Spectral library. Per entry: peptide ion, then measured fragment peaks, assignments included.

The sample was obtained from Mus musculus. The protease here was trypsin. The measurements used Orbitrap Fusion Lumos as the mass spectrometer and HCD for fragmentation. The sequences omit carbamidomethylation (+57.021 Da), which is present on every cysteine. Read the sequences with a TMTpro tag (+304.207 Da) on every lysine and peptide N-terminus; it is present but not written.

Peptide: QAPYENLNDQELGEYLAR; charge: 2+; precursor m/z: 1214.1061
• 1923.9022 18 [y16]
• 1420.7052 11 [y12]
• 1307.6191 13 [y11]
• 1120.5873 8 [b7]
• 1078.5527 68 [y9]
• 1061.5231 11 [y9-NH3]
• 1007.5136 19 [b6]
• 821.4503 20 [y7]
• 753.0552 7
• 736.4307 10
• 708.3694 13 [y6]
• 707.9753 6
• 576.3011 7
• 522.3038 14 [y4]
• 504.3106 39 [b2]
• 476.3154 18 [a2]
• 433.2733 93 [b1]
• 405.2787 21 [a1]
• 322.2418 10
• 305.2148 10 [whole tag]
• 270.9925 6
• 257.9697 6
• 230.1711 7
• 225.3327 5
• 185.5554 5
• 180.8951 5
• 178.2621 100
• 175.1189 17 [y1]
• 160.1567 4
• 150.8122 5
• 143.6554 5
• 141.9278 4
• 122.4069 4
• 116.2967 4
• 110.8144 4
How sure: near certain

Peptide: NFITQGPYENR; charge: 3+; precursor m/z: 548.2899
• 964.4508 30 [y8]
• 947.4279 2 [y8-NH3]
• 940.5242 7
• 939.5209 5
• 938.5167 4
• 937.5167 3
• 935.5069 4
• 920.4236 2
• 903.3955 2
• 885.3868 3
• 874.4986 12
• 863.4031 14 [y7]
• 846.3774 11 [y7-NH3]
• 845.3917 4 [y7-H2O]
• 815.4904 2
• 780.4599 6 [b4]
• 768.4639 6
• 763.4625 4
• 762.4487 6 [b4-H2O]
• 746.4391 25
• 735.3442 49 [y6]
• 718.4391 2
• 718.3184 5 [y6-NH3]
• 704.4647 8
• 679.4118 24 [b3]
• 678.3225 29 [y5]
• 661.2947 3 [y5-NH3]
• 655.3788 28
• 651.4172 6 [a3]
• 635.4064 3
• 618.3799 42
• 598.3563 6
• 591.3802 29
• 590.3847 3
• 581.2697 13 [y4]
• 566.3272 100 [b2]
• 565.3244 5
• 538.3324 25 [a2]
• 534.3586 6
• 530.3647 2
• 529.3327 2
• 519.3480 3
• 461.3053 3
• 451.3210 45
• 439.7597 2
• 437.7526 4
• 434.2580 26
• 423.1999 3 [y7-H2O^2]
• 420.2416 2
• 419.2583 46 [b1]
• 418.2545 2
• 418.2056 8 [y3]
• 408.2527 2
• 406.2633 2
• 401.1814 4 [y3-NH3]
• 391.2633 2 [a1]
• 390.7333 9
• 390.2415 3
• 390.1667 2 [internal PYE]
• 388.2888 14
• 381.7284 3
• 373.7219 4
• 339.6643 7 [y5^2]
• 328.1925 2
• 318.2070 2
• 318.1464 2 [internal GPY]
• 311.1359 3
• 309.6934 13
• 305.2152 14 [whole tag]
• 299.6823 3
• 296.1931 5
• 289.1626 13 [y2]
• 287.1357 2 [internal TQG]
• 272.1364 4 [y2-NH3]
• 267.6828 4
• 266.1140 2
• 261.1243 2 [internal PY]
• 257.1250 4
• 240.0984 4
• 239.1141 3
• 233.1290 3 [internal PY-CO]
• 230.1707 13
• 230.1141 6 [internal TQ]
• 214.1553 2
• 212.1033 3 [internal TQ-H2O]
• 200.1033 6
• 197.1288 3
• 195.0767 2
• 188.0377 2
• 186.0876 2 [internal QG]
• 178.2601 4
• 175.1193 8 [y1]
• 158.0925 3 [y1-NH3]
• 155.0819 3 [internal GP]
• 146.0926 2
• 136.0761 2 [imm(Y)]
• 124.0395 3
• 120.0810 14 [imm(F)]
• 119.0817 4
• 101.0712 14 [imm(Q)]
How sure: near certain

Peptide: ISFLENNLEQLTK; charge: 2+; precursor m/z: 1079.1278
• 1984.1118 6
• 1690.1920 5
• 1606.8875 5
• 1493.7842 7
• 1365.7400 9 [b9 isotope]
• 1364.7350 7 [b9]
• 1263.7164 6 [y8]
• 1236.6960 11 [b8 isotope]
• 1235.6984 10 [b8]
• 1208.7046 5
• 1205.5166 4
• 1149.6829 7 [y7]
• 1137.5297 23
• 1136.5156 10
• 1123.6158 18 [b7 isotope]
• 1122.6123 14 [b7]
• 1071.1117 8
• 1036.6403 5
• 1025.8695 5
• 1009.5699 11 [b6 isotope]
• 1008.5707 10 [b6]
• 965.4835 8
• 922.5525 15 [y5]
• 904.5401 6 [y5-H2O]
• 894.5250 17 [b5]
• 891.7227 4
• 866.7853 4
• 866.5329 5 [a5]
• 818.4078 10
• 817.4041 8
• 799.3999 5
• 793.5113 14 [y4]
• 792.4917 5
• 776.4825 10 [y4-NH3]
• 765.4858 21 [b4]
• 731.6494 5
• 730.3746 10
• 665.4504 17 [y3]
• 652.3985 23 [b3]
• 642.6214 4
• 634.3909 9 [b3-H2O]
• 624.4077 8 [a3]
• 561.2024 5
• 554.0622 4
• 552.3687 44 [y2]
• 534.3563 7 [y2-H2O]
• 505.3306 26 [b2]
• 453.9636 4
• 451.3203 49 [y1]
• 418.2985 51 [b1]
• 395.7878 4
• 390.3040 33 [a1]
• 388.2893 8
• 336.7197 4
• 323.2250 5
• 305.2150 42 [whole tag]
• 262.3363 4
• 248.1938 5
• 232.1765 6
• 230.1704 30
• 229.0924 5 [internal NN]
• 178.2596 100
• 162.3009 3
• 157.1334 3
• 145.7967 3
• 143.7700 3
• 138.3434 3
• 122.9478 3
• 122.5915 3
• 121.3305 3
• 120.0806 9 [imm(F)]
• 119.3956 3
• 114.9681 3
• 113.1386 3
• 110.0712 4
• 103.5375 2
How sure: near certain